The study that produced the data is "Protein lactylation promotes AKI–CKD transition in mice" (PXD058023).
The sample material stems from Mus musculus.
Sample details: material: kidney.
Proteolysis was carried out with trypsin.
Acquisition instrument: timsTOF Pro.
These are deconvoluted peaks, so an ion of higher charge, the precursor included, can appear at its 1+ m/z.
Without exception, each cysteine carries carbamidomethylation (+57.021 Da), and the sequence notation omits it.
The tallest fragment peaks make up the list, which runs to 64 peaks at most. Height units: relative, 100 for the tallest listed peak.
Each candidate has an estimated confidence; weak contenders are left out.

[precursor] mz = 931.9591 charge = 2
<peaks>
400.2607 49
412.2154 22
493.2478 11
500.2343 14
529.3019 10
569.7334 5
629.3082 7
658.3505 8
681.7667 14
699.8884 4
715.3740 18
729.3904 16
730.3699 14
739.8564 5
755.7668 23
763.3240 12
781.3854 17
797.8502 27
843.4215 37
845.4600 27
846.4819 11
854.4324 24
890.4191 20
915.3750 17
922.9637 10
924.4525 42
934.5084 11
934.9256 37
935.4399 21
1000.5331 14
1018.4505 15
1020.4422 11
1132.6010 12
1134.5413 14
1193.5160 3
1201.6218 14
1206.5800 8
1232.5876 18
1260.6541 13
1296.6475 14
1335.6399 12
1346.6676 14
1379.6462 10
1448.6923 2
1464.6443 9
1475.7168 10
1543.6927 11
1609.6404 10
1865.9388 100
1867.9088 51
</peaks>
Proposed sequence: STISEIK[hydroxyisobutyryl]ECAEEPVGK (0.40); something unlisted (0.60)
Annotated peaks:
| m/z | ion |
|---|---|
| 400.2607 | y4+ |
| 529.3019 | y5+ |
| 658.3505 | y6+ |
| 729.3904 | y7+ |
| 1018.4505 | y9+ |
| 1232.5876 | y10+ |
| 781.3854 | y13++ |
| 845.4600 | b7+ |
| 1134.5413 | b9+ |
| 500.2343 | b5-H2O+ |
| 1543.6927 | b13-NH3+ |
| 922.9637 | prec-H2O++ |